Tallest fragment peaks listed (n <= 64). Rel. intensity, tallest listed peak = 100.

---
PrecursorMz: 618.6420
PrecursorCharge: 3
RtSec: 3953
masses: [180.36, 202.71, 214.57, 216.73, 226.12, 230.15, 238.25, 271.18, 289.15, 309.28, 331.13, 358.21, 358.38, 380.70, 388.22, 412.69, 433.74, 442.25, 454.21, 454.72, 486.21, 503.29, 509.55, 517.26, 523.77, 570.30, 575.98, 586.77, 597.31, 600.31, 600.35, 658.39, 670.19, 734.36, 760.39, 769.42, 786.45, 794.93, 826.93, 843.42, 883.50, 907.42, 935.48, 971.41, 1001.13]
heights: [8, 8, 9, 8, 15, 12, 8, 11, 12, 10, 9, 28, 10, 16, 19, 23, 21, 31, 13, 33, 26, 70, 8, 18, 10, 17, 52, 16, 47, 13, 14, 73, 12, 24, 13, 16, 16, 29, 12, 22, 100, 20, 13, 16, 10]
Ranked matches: {"HM[+15.9949]RPTQGM[+15.9949]PQGAIIER": "probable"}
Mods: oxidation on M2 and oxidation on M8
Bonds covered: 4 of 15
Species: Chlorobaculum tepidum
Neutral mass: 1852.904 Da
Residues the ladder does not order: H1-G7, G11-R16
Marked peaks:
658.39: y6
786.45: y7
883.50: y8
442.25: y8^2+
412.69: b7^2+
971.41: b8
486.21: b8^2+
769.42: y7-NH3
433.74: y8-NH3^2+
760.39: b7-CH4SO
907.42: b8-CH4SO
597.31: precursor-CH4SO^3+

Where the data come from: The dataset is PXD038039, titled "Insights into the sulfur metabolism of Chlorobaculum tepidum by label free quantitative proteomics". The material is from Chlorobaculum tepidum TLS. Cleavage enzyme: trypsin. The spectra were recorded with HCD fragmentation.